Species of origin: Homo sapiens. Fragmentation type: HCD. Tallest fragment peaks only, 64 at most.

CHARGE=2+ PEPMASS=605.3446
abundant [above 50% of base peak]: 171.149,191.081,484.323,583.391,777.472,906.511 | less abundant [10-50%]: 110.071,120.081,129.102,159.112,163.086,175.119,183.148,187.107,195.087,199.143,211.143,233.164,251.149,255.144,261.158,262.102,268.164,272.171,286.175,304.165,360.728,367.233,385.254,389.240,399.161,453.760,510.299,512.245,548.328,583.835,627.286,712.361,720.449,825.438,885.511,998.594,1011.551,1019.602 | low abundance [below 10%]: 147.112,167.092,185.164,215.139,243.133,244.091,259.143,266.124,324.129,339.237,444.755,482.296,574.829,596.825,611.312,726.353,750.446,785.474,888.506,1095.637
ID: [Carbamyl]-FIEGHVVIPR
Match probability: 0.90
Mods: carbamylation on the N-terminus
Error: +6.7 ppm
Protein match: CD44 antigen (CD44, P16070)
Location: 81-90
Organism: Homo sapiens
Observed mass: 1208.675 Da
Order not shown by the fragments: none
Marked peaks:
  171.149 VV-CO internal
  906.511 y(8)
  191.081 b(1)
  484.323 y(4)
  777.472 y(7)
  583.391 y(5)
  199.143 VV internal
  120.081 Imm-F
  272.171 y(2)
  163.086 a(1)
  110.071 Imm-H
  385.254 y(3)
  389.240 y(7)^2
  510.299 y(9)^2
  360.728 y(6)^2
  175.119 y(1)
  720.449 y(6)
  183.148 IP-CO internal
  453.760 y(8)^2
  255.144 y(2)-NH3
  304.165 b(2)
  195.087 GH internal
  627.286 b(5)
  211.143 IP internal
  1019.602 y(9)
  596.825 prec-NH3^2
  324.129 EGH internal
  444.755 y(8)-H2O^2
  726.353 b(6)
  167.092 GH-CO internal
  888.506 y(8)-H2O
  215.139 IE-CO internal
  243.133 IE internal